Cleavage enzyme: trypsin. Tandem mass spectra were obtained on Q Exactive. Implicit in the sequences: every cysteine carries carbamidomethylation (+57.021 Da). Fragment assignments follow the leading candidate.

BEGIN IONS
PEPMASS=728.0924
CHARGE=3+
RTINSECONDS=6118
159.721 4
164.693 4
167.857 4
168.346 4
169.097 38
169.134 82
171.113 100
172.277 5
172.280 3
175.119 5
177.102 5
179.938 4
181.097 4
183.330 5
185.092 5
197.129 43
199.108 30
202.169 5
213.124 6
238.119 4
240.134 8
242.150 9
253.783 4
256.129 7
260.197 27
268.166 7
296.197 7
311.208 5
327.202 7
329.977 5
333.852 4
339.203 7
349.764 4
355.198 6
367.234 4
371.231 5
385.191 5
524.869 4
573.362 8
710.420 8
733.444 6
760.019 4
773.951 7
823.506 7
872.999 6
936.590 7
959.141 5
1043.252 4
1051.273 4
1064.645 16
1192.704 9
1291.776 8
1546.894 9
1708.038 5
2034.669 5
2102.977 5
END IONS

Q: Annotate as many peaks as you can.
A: 171.113: b(2) | 260.197: y(2) | 1064.645: y(9) | 1546.894: y(14) | 242.150: b(3) | 1192.704: y(10) | 710.420: y(6) | 573.362: y(5) | 1291.776: y(11) | 240.134: int AAP | 339.203: b(4) | 256.129: int PSA | 823.506: y(7) | 936.590: y(8) | 773.951: y(14)²⁺ | 268.166: int APV | 355.198: int PSAV | 872.999: y(16)²⁺ | 311.208: a(4) | 371.231: y(3)-H2O | 238.119: int PSA-H2O

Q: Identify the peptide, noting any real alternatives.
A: VAAPVPTPSAVQQLLHLAEIK (confident, 99%)

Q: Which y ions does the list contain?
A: y2, y5, y6, y7, y8, y9, y10, y11, y14 and y16.

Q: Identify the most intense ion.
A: That's b(2) at m/z 171.113, in other words the first 2 residues (VA), charge 1+.

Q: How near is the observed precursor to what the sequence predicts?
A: Theoretical m/z = 728.0913, thus error = +1.5 ppm.